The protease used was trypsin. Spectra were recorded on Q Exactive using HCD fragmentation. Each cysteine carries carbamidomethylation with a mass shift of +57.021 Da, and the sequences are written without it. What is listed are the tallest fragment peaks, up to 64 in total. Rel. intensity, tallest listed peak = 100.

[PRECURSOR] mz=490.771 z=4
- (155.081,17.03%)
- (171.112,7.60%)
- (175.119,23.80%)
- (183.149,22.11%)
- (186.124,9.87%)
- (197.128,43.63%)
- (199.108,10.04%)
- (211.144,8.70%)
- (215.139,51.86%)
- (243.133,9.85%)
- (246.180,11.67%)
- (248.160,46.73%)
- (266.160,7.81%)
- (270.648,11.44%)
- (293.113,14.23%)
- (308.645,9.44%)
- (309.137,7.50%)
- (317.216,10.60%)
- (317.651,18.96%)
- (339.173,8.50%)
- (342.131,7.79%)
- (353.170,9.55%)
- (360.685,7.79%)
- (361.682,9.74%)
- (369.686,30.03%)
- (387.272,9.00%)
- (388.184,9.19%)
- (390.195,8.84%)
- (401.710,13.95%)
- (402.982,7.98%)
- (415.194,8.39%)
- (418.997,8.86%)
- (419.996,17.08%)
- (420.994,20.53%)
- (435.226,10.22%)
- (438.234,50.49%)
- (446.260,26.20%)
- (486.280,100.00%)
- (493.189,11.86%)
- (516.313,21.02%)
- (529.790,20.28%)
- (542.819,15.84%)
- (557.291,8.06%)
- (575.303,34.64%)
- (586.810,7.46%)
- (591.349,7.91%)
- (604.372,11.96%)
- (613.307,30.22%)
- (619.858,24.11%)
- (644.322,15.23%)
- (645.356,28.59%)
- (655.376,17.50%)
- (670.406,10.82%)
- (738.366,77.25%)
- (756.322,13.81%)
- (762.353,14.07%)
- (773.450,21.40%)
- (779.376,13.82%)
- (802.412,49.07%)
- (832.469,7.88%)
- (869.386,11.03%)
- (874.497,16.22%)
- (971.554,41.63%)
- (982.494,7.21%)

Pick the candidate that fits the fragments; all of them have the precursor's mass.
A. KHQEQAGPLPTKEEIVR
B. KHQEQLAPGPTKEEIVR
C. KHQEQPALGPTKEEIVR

A: KHQEQAGPLPTKEEIVR. Totals of matched b and y ions: 16 for A, 10 for B and 10 for C.

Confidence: very high
Peak identities: 486.28 y8(2+), 971.55 y8, 645.36 y5, 619.86 y11(2+), 175.12 y1, 773.45 y6, 516.31 y4, 317.65 b5-17(2+), 655.38 y12(2+), 874.50 y7, 542.82 y9(2+), 762.35 b7-17, 779.38 b7, 361.68 b6(2+), 353.17 b6-17(2+), 387.27 y3, 390.20 b7(2+), 591.35 y10(2+), 266.16 b2